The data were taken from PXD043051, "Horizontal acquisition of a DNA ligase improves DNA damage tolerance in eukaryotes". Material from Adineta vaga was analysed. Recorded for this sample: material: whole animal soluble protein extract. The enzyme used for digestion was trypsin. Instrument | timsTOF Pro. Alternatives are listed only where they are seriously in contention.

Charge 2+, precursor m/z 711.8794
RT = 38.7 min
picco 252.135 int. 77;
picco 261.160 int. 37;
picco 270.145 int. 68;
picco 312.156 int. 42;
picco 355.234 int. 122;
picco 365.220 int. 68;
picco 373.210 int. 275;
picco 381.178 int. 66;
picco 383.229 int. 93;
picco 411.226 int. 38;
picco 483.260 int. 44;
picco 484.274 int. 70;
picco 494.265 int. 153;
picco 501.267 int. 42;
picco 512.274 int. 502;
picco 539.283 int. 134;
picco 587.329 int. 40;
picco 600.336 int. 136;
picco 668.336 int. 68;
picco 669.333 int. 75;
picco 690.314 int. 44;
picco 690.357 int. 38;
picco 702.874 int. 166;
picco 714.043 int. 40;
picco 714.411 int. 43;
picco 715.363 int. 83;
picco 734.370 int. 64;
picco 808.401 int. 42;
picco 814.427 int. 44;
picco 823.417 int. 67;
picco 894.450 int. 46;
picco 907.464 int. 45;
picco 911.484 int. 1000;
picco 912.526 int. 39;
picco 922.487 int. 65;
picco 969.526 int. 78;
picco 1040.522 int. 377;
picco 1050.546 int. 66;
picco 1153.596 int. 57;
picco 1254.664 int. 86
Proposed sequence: PATIEPVDVQPEK (prob. 99%)
Calculated monoisotopic mass: 1421.7402 Da
Error: +2.8 ppm
Intensity explained: 83%
Backbone bonds with an ion: 9 of 12
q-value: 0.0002
Neutral mass: 1421.744 Da
Peaks accounted for:
* 252.135 = b3-H2O
* 270.145 = b3
* 312.156 = int. PVD
* 355.234 = a4
* 365.220 = b4-H2O
* 373.210 = y3
* 383.229 = b4
* 411.226 = int. PVDV
* 483.260 = y4-H2O
* 484.274 = a5
* 494.265 = b5-H2O
* 501.267 = y4
* 512.274 = b5
* 539.283 = int. PVDVQ
* 600.336 = y5
* 702.874 = p-H2O++
* 715.363 = y6
* 814.427 = y7
* 823.417 = b8
* 894.450 = y8-NH3
* 911.484 = y8
* 922.487 = b9
* 1040.522 = y9
* 1050.546 = b10
* 1254.664 = y11